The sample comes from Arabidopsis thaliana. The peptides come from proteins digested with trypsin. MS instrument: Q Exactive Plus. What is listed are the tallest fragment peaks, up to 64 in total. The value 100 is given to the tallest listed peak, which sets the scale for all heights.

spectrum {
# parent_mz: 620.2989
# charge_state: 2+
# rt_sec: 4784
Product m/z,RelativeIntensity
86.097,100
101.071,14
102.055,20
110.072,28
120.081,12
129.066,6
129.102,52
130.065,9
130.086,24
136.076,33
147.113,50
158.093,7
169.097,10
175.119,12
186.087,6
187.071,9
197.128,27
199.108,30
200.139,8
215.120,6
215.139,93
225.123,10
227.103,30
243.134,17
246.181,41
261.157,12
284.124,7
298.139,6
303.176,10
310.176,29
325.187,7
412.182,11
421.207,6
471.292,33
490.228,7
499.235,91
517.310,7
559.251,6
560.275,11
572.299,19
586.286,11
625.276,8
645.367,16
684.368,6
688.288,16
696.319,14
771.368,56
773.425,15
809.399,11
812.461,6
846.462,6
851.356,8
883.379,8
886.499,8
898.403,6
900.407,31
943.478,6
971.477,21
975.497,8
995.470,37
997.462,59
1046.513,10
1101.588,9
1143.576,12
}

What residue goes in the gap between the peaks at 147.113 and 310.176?
The residue mass of tyrosine (Y) is 163.063, which matches the gap of 163.063.

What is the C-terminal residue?
Lysine, written K.

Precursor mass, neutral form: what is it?
1238.583 Da, which is the difference m/z − 1.00728 multiplied by 2.

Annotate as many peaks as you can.
86.097 -> Imm-L/I | 101.071 -> Imm-Q | 102.055 -> a1+ | 120.081 -> Imm-F | 129.102 -> y1-H2O+ | 130.086 -> y1-NH3+ | 136.076 -> Imm-Y | 147.113 -> y1+ | 158.093 -> GQ-CO internal | 186.087 -> GQ internal | 187.071 -> EG internal | 199.108 -> PE-CO internal | 215.139 -> a2+ | 225.123 -> b2-H2O+ | 227.103 -> PE internal | 243.134 -> b2+ | 284.124 -> PEG internal | 310.176 -> y2+ | 412.182 -> PEGQ internal | 421.207 -> y3-H2O+ | 490.228 -> y8-H2O++ | 499.235 -> y8++ | 559.251 -> PEGQF internal | 586.286 -> y4+ | 771.368 -> y6+ | 883.379 -> y7-NH3+ | 900.407 -> y7+ | 997.462 -> y8+

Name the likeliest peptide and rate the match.
ELPEGQFEYK
ID confidence: 0.99
Competing matches: none

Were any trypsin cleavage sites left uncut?
None.

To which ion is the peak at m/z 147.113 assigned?
Peak m/z 147.113 -> y1+: the last residue (K), charge 1+.